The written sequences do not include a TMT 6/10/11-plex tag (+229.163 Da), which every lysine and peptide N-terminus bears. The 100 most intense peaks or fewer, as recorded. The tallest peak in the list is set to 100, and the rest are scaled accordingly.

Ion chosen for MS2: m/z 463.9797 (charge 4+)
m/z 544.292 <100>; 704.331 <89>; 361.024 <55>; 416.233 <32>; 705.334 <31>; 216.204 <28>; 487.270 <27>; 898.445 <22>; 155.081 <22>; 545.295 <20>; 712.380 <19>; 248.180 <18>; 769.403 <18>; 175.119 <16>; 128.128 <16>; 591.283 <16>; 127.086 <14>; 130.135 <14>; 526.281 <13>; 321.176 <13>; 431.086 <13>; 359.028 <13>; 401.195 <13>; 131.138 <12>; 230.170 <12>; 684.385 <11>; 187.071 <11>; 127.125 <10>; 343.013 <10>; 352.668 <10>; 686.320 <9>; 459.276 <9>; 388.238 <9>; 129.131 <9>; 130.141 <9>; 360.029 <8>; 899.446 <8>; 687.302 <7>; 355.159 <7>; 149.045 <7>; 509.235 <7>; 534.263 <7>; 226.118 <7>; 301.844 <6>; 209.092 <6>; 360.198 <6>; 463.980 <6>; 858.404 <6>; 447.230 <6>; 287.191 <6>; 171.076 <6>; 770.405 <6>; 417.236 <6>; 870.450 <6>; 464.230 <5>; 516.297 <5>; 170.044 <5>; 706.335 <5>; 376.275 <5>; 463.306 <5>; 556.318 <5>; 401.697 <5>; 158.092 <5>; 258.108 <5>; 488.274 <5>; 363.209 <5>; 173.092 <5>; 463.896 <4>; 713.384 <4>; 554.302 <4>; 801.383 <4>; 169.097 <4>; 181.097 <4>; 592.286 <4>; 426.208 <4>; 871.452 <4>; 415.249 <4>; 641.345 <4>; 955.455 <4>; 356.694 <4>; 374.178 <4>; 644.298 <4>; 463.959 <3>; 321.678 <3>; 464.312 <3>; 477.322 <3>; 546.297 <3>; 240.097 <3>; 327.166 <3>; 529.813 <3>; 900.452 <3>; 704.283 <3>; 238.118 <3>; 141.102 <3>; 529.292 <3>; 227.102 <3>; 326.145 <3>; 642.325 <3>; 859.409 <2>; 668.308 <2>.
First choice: GEAGPAGEPGPP[Oxidation]GSSGQR - high
Calculated monoisotopic mass: 1851.8914 Da
Precursor mass error: -0.9 ppm
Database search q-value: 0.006
What each peak is: 127.086 is internal GP-CO, 127.125 is reporter ion, 128.128 is reporter ion, 129.131 is reporter ion, 130.135 is reporter ion, 130.141 is reporter ion, 131.138 is reporter ion, 141.102 is internal PA-CO, 155.081 is internal GP, 158.092 is y1-NH3, 169.097 is internal PA, 171.076 is internal P[Oxidation]G, 175.119 is y1, 187.071 is internal GE, 209.092 is internal EP-H2O, 226.118 is internal AGP, 227.102 is internal EP, 230.170 is tag ion, 240.097 is internal EAG-H2O, 258.108 is internal EAG, 287.191 is b1, 352.668 is y7(2+), 355.159 is internal EAGP, 360.198 is y3, 388.238 is a2, 401.195 is y8(2+), 401.697 is y8(2+) 13C, 416.233 is b2, 417.236 is b2 13C, 447.230 is y4, 459.276 is a3, 463.980 is precursor(4+), 464.230 is precursor(4+) 13C, 487.270 is b3, 488.274 is b3 13C, 509.235 is internal PAGEPG, 516.297 is a4, 526.281 is b4-H2O, 534.263 is y5, 544.292 is b4, 545.295 is b4 13C, 546.297 is b4 13C2, 591.283 is y6, 592.286 is y6 13C, 641.345 is b5, 684.385 is a6, 686.320 is y7-H2O, 687.302 is y7-NH3, 704.331 is y7, 705.334 is y7 13C, 706.335 is y7 13C2, 712.380 is b6, 713.384 is b6 13C, 769.403 is b7, 770.405 is b7 13C, 801.383 is y8, 858.404 is y9, 859.409 is y9 13C, 870.450 is a8, 871.452 is a8 13C, 898.445 is b8, 899.446 is b8 13C, 900.452 is b8 13C2, 955.455 is y10

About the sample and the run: Species of origin: Haliotis discus hannai. Sample details: run type: fraction series; material: cerebral ganglion; time of day: 00:00 (group D) and 12:00 (group L) mixed in TMT set. The protease here was trypsin. MS2 spectra: HCD, acquired on LTQ FT.